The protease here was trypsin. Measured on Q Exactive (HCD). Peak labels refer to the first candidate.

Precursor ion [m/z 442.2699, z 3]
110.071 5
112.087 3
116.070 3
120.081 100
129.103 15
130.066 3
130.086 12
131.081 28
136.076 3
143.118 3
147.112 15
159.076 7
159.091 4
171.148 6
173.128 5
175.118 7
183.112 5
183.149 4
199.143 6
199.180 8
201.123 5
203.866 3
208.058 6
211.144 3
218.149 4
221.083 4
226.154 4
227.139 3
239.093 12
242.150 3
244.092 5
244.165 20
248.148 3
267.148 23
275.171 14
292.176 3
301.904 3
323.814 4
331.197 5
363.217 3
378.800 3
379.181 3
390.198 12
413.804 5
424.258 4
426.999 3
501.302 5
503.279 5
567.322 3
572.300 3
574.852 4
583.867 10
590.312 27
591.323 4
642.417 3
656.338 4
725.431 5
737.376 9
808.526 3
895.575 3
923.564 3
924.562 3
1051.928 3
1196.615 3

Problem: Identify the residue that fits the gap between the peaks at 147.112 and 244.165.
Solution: Taking the difference yields 97.053, in agreement with proline (P), residue mass 97.053.

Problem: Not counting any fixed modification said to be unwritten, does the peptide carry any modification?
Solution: No modification to report.

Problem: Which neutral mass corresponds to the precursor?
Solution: 1323.788 Da, calculated as (m/z − 1.00728) × 3.

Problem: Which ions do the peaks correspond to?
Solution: 112.09 = imm(R-NH3) | 129.10 = y1-H2O | 130.09 = y1-NH3 | 131.08 = a2 | 147.11 = y1 | 159.08 = b2 | 226.15 = y2-H2O | 227.14 = y2-NH3 | 242.15 = y5-H2O++ | 244.17 = y2 | 292.18 = y6-NH3++ | 331.20 = y3 | 363.22 = b7++ | 501.30 = y5 | 574.85 = y11-H2O++ | 583.87 = y11++ | 725.43 = b7 | 895.58 = a9 | 923.56 = b9 | 924.56 = b9 isotope

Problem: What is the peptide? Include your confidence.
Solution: SASIRIPVVASPK
Match probability: 0.99
Other contenders: none

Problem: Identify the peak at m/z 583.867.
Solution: It is y11++ at m/z 583.867: the last 11 residues (SIRIPVVASPK), charge 2+.

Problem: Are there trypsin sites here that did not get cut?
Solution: The missed-cleavage count is 1, with no cut after R5.

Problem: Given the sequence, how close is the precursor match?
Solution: The calculated m/z is 442.2698, so the error is +0.3 ppm.